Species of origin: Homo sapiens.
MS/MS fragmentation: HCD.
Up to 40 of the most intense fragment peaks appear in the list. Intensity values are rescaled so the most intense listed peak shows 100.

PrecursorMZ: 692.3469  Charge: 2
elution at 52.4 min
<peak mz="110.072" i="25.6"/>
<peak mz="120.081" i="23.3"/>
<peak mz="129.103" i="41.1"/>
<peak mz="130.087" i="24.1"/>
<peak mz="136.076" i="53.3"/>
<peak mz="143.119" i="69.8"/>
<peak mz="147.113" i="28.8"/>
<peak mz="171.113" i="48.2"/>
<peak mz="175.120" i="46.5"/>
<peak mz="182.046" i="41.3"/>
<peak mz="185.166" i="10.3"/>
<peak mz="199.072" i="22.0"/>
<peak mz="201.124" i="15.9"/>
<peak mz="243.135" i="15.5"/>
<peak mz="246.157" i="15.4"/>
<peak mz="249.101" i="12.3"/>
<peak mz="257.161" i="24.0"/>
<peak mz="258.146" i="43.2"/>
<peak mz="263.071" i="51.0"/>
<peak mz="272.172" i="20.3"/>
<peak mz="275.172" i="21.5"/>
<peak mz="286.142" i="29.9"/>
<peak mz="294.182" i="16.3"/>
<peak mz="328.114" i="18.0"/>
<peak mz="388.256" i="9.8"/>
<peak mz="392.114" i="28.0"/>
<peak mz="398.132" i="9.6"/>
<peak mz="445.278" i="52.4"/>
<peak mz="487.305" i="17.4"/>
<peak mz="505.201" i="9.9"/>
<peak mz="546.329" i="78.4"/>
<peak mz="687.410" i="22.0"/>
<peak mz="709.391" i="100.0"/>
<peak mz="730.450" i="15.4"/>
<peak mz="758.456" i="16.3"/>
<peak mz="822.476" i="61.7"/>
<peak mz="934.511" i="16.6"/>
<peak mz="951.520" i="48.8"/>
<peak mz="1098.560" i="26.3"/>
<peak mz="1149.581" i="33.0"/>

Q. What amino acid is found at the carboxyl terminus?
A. Residue: lysine (K).

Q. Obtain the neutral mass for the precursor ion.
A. M = (m/z − 1.00728) × 2 = 1382.679 Da.

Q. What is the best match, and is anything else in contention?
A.
#1 AVDM[+15.9949]ELYTGLQK (prob. 99%)

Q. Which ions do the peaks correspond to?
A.
ion	m/z
y1	147.11
y2	275.17
y3	388.26
y4	445.28
y5	546.33
y6	709.39
y7	822.48
y8	951.52
y9	1098.56
b2	171.11
b3	286.14
y1-18	129.10
y1-17	130.09
y2-18	257.16
y10-64	1149.58
a2	143.12
a3	258.15
int EL	243.14
int DM[+15.9949]	263.07
int DM[+15.9949]E	392.11
int DM[+15.9949]EL	505.20
immonium Y	136.08

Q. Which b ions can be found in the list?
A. b2 and b3.